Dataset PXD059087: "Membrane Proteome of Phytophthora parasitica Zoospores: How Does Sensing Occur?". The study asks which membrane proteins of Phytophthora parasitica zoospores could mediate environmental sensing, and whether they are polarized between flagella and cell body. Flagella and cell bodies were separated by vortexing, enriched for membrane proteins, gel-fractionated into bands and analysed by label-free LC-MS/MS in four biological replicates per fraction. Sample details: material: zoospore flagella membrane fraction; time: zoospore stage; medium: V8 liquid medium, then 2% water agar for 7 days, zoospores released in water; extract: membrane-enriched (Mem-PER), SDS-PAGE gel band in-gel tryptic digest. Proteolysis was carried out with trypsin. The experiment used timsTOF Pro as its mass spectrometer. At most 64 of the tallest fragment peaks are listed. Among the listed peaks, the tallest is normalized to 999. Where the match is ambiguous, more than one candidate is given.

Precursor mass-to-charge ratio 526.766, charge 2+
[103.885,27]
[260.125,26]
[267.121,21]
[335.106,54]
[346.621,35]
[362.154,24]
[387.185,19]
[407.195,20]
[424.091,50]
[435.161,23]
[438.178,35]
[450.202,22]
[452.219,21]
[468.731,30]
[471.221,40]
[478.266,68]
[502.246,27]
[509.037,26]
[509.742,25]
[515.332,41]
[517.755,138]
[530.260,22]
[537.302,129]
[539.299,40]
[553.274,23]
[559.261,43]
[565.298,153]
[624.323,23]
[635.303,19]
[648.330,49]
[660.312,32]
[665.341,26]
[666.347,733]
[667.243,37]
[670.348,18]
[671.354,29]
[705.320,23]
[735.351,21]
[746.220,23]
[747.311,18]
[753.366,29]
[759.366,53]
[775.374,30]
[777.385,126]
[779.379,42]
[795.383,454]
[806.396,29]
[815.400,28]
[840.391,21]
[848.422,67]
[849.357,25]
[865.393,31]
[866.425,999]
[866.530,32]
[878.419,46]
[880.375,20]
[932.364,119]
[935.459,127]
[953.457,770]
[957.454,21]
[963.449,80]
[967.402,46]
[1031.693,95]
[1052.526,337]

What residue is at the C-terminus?
Arginine, symbol R.

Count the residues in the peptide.
Length: 10 residues.

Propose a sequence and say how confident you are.
VSAETSTTTR, 99%

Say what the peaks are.
387.185 → b(4)+
478.266 → y(4)+
517.755 → precursor-H2O++
565.298 → y(5)+
648.330 → y(6)-H2O+
666.347 → y(6)+
759.366 → b(8)-H2O+
777.385 → y(7)-H2O+
795.383 → y(7)+
848.422 → y(8)-H2O+
866.425 → y(8)+
878.419 → b(9)+
935.459 → y(9)-H2O+
953.457 → y(9)+
1052.526 → precursor+